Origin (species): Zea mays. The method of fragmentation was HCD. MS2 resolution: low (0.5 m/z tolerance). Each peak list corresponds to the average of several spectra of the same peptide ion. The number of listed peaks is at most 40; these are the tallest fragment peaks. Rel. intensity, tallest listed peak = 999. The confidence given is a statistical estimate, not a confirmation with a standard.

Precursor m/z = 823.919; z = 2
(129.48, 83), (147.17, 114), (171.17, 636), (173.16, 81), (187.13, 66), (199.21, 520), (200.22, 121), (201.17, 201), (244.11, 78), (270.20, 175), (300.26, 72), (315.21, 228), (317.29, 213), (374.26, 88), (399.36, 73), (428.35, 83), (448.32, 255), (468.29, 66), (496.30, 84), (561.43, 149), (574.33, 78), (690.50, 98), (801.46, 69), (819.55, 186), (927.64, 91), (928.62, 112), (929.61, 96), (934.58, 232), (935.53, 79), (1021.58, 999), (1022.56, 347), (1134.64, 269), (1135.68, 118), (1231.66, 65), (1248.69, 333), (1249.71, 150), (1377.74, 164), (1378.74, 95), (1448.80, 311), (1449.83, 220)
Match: VVAENLSDEEIMGLK
Certainty: 0.99
Alternative assignments: n/a
Modifications: none | Monoisotopic mass: 1645.8233 Da
Explained peaks:
y1+ 147.17
y3+ 317.29
y4+ 448.32
y5+ 561.43
y6+ 690.50
y7+ 819.55
y8+ 934.58
y9+ 1021.58
y10+ 1134.64
y11+ 1248.69
y12+ 1377.74
y13+ 1448.80
b2+ 199.21
b3+ 270.20
b4+ 399.36
y3-NH3+ 300.26
y7-H2O+ 801.46
y11-NH3+ 1231.66
b5-NH3+ 496.30
a2+ 171.17
y8+ 13C 935.53
y9+ 13C 1022.56
y10+ 13C 1135.68
y11+ 13C 1249.71
y12+ 13C 1378.74
y13+ 13C 1449.83